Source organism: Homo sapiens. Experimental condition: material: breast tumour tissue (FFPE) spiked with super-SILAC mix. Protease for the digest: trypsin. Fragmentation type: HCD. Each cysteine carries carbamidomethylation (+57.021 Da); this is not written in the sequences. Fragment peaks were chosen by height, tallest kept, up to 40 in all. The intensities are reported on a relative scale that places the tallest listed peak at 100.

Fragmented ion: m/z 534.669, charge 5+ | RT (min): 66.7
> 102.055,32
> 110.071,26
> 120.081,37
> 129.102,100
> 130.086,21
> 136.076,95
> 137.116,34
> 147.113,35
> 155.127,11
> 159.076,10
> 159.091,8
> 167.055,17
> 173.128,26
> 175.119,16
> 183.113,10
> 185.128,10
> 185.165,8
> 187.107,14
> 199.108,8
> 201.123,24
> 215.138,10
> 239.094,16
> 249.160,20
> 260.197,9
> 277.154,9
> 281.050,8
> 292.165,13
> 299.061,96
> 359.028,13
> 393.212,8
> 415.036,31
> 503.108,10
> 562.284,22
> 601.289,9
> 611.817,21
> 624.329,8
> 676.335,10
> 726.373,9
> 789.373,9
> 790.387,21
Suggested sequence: YKTPEEDVKEVEVDRSETSTSLK
Estimated probability: 90%
Monoisotopic mass: 2668.3079 Da | Intensity explained: 43% | Cleavages seen: 8 of 22 | Source protein: Collagen alpha-1(XII) chain (COL12A1, Q99715) | Position in protein: 1600-1622 | Residues the ladder does not order: Y1-K2, P4-K9, E10-V11, D14-S21
Matched peaks:
- 147.11: y1
- 260.20: y2
- 562.28: y10++
- 611.82: y11++
- 676.34: y12++
- 790.39: y14++
- 292.17: b2
- 393.21: b3
- 129.10: y1-H2O
- 130.09: y1-NH3
- 102.06: imm(E)
- 136.08: imm(Y)